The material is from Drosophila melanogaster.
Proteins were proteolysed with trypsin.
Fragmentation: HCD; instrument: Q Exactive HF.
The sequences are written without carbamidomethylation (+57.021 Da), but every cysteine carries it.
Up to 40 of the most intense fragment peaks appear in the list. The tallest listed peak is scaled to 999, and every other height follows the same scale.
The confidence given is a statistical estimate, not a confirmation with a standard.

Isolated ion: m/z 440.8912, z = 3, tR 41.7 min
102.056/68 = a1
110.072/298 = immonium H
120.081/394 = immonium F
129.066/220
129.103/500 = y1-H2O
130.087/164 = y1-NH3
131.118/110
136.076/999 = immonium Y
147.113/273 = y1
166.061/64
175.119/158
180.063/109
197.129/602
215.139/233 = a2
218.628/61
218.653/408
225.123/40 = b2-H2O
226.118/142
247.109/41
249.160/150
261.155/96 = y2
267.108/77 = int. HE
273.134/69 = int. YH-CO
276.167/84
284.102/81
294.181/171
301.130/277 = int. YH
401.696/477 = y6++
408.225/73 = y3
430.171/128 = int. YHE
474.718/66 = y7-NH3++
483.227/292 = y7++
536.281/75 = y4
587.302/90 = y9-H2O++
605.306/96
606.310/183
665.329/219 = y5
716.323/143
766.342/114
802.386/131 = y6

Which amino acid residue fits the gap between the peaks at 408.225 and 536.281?
The two peaks differ by 128.056; this matches glutamine (Q), residue mass 128.059.

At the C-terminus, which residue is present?
The residue is lysine (K).

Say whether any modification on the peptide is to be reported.
No, none to report.

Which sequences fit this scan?
EIIYHEQFNK (0.99)

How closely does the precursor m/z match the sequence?
theoretical_mz=440.8909; error=+0.6 ppm.

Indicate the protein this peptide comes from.
Phenoloxidase-activating factor 2 (Sph35, Q86PE8), residues 228 to 237.